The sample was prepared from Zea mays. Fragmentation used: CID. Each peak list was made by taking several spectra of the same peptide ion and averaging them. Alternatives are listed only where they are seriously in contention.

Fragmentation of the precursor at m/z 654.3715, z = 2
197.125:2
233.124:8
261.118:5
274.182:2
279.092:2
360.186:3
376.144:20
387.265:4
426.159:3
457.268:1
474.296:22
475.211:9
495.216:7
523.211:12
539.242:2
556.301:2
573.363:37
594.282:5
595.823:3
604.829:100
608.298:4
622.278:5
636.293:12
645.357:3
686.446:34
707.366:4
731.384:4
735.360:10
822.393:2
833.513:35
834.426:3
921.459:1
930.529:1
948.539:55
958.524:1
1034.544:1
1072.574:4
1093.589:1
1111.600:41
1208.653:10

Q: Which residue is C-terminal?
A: R (arginine).

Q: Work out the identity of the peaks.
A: y2 (274.182) | y3 (387.265) | y4 (474.296) | y5 (573.363) | y6 (686.446) | y7 (833.513) | y8 (948.539) | y9 (1111.600) | y9^2 (556.301) | y10 (1208.653) | y10^2 (604.829) | b2 (197.125) | b3 (360.186) | b4 (475.211) | b5 (622.278) | b6 (735.360) | b7 (834.426) | b8 (921.459) | b9 (1034.544) | y4-NH3 (457.268) | y8-H2O (930.529) | y9-H2O (1093.589) | y10-H2O^2 (595.823) | a5 (594.282) | a6 (707.366) | precursor-H2O^2 (645.357) | internal PY-CO (233.124) | internal PY (261.118) | internal YD (279.092) | internal PYD (376.144) | internal YDF (426.159) | internal PYDF (523.211) | internal YDFL (539.242) | internal PYDFL (636.293)

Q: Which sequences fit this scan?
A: VPYDFLVSLVR (99%)

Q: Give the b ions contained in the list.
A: b2, b3, b4, b5, b6, b7, b8 and b9.